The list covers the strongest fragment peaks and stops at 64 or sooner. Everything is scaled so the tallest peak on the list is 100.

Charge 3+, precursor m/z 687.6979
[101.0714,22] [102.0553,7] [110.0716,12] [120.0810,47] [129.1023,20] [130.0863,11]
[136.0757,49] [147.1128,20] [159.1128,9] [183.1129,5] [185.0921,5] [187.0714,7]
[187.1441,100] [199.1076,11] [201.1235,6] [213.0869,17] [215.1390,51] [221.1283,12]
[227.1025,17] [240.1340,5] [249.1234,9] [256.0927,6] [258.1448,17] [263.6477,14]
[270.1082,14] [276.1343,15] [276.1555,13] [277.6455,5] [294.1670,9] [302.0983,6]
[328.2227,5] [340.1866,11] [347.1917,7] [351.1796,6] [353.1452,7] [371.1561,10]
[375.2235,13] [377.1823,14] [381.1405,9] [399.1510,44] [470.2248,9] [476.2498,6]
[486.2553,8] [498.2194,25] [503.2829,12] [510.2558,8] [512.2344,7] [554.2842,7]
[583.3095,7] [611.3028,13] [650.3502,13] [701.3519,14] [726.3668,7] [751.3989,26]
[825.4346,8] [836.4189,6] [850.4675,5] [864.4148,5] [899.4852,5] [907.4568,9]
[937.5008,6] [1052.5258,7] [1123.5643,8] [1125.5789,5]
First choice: TILPDGEVIADSVTFQVEK
Match probability: 0.99
Mods: none | Bonds covered: 14 of 18 | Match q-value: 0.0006 | Taxon: Rattus norvegicus | Order not shown by the fragments: T1-I2, P4-E7
Labelled peaks:
ion	m/z
Imm-Q	101.0714
Imm-E	102.0553
Imm-F	120.0810
y1-H2O+	129.1023
y1-NH3+	130.0863
y1+	147.1128
int(VT-H2O)	183.1129
int(PD-CO)	185.0921
int(GE)	187.0714
a2+	187.1441
int(VT)	201.1235
int(PD)	213.0869
b2+	215.1390
int(TF-CO)	221.1283
int(TF)	249.1234
y2-H2O+	258.1448
int(PDG)	270.1082
int(FQ)	276.1343
y2+	276.1555
int(DGE)	302.0983
b3+	328.2227
y3+	375.2235
int(TFQ)	377.1823
int(PDGE)	399.1510
int(VTFQ)	476.2498
y4-NH3+	486.2553
int(PDGEV)	498.2194
y4+	503.2829
int(PDGEVI)	611.3028
y5+	650.3502
b7+	726.3668
y6+	751.3989
b8+	825.4346
y7+	850.4675
y8+	937.5008
y9+	1052.5258
y10+	1123.5643

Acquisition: Origin (species): Rattus norvegicus. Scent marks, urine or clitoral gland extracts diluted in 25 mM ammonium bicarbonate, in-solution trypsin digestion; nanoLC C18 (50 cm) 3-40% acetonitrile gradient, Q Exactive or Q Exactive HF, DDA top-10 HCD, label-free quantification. Conditions of this sample: method: nanoLC-MS/MS, data-dependent acquisition, label-free. The protease here was trypsin.